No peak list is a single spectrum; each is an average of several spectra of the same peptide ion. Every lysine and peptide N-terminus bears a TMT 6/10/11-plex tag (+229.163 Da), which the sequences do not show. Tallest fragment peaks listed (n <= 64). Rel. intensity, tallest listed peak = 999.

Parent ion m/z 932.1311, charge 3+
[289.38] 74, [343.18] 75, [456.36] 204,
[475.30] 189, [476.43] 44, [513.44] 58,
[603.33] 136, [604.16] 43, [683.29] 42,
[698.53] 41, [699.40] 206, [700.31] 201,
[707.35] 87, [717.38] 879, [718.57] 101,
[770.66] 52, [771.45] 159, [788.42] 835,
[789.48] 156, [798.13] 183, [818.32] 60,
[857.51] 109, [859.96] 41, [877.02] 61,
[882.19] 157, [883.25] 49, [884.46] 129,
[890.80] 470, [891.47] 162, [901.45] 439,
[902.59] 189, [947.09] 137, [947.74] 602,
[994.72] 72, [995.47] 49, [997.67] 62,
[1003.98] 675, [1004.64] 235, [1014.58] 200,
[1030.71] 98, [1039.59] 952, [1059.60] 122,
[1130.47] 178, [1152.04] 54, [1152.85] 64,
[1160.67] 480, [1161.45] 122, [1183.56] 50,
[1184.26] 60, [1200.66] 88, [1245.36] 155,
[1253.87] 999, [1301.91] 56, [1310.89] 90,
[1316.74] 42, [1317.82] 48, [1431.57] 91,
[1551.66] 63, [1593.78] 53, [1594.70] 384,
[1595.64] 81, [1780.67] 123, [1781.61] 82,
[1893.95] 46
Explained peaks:
ion	m/z
b(1)	343.18
b(2)	456.36
y(3)	475.30
y(3) 13C	476.43
b(3)	513.44
y(4)	603.33
y(4) 13C	604.16
b(4) or y(5)-H2O	699.40
b(12)-H2O^2+	707.35
y(5)	717.38
y(5) 13C	718.57
y(6)-NH3	771.45
y(6)	788.42
y(6) 13C	789.48
b(13)^2+	798.13
b(6)	857.51
b(14)-H2O^2+	882.19
y(7)-NH3	884.46
b(14)^2+	890.80
y(7)	901.45
y(7) 13C	902.59
b(15)^2+	947.74
y(8)-NH3	997.67
b(16)^2+	1003.98
y(8)	1014.58
b(17)-H2O^2+	1030.71
b(17)^2+	1039.59
b(8)	1059.60
b(19)^2+	1160.67
y(9)-NH3	1183.56
y(9)	1200.66
b(20)^2+	1253.87
b(21)^2+	1310.89
b(11)	1316.74
b(12)	1431.57
b(13)	1594.70
b(13) 13C	1595.64
b(15)	1893.95
Hits:
1. LIGWGTSDAGEDYWLLANQWNR 99%
Mods: only the fixed ones
Formula: C125[13C]4H185N32[15N]O37
Theoretical neutral mass: 2793.3714 Da
Intensity explained: 81%
Order not fixed by the main ion series: W4-T6, S7-D8, A9-E11

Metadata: Species of origin: Zea mays. Fragmentation method: CID. Fragment masses are of low resolution, good to about 0.5 m/z.